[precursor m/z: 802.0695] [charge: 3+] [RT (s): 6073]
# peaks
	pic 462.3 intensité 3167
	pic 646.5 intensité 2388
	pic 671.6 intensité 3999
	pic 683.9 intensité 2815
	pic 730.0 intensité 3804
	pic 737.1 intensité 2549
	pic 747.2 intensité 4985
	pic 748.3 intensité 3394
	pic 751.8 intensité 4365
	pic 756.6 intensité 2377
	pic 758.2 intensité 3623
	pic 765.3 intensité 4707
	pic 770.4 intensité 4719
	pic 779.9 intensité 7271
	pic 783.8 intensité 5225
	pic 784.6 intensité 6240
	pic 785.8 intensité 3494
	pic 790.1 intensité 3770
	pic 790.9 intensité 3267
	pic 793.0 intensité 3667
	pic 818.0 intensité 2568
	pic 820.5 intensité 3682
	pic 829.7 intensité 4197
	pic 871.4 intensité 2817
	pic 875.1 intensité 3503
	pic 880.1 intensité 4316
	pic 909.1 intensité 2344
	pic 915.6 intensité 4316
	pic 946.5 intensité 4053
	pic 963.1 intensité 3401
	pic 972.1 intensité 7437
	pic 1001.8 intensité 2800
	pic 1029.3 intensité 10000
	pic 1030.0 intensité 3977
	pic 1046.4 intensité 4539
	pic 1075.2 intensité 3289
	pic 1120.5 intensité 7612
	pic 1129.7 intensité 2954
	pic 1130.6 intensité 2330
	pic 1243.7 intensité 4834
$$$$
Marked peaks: 462.3: y4 | 646.5: y6 | 747.2: y7 | 946.5: y9 | 1243.7: b12 | 730.0: b14^2 | 765.3: b15^2 | 829.7: b16^2 | 880.1: b17^2 | 915.6: b18^2 | 972.1: b19^2 | 1029.3: b20^2 | 756.6: b15-18^2 | 871.4: b17-17^2 or b17-18^2 | 1129.7: b22^2 or y22-18^2
Peptide: KDNVTIDEGAAESQAQTALDSLK, 0.99
Modified residues: none
Chemical formula: C99H166N28O41
Intensity explained: 40%
Bond coverage: 8 of 22
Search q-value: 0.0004
Protein: peptidylprolyl isomerase (CPZ25_009215, A0A4P9C9R7)
Species: Eubacterium maltosivorans
Neutral mass: 2403.187 Da
Order not shown by the fragments: K1-E12, S13-Q14, S21-K23

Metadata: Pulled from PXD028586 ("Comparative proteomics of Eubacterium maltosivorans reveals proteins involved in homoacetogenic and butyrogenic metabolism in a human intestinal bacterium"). Sample organism: Eubacterium maltosivorans. Eubacterium maltosivorans, a human intestinal acetogen, was grown on lactate plus acetate, on H2/CO2, or on glucose to find proteins involved in lactate use and in the Wood-Ljungdahl pathway. Cell proteomes from each growth condition (three biological replicates each) were compared. The sample: material: cells; time: late exponential phase. Peptides were produced with trypsin as the protease. Instrument and fragmentation method: LTQ Orbitrap, CID. Expect fragment mass errors of up to 0.5 m/z.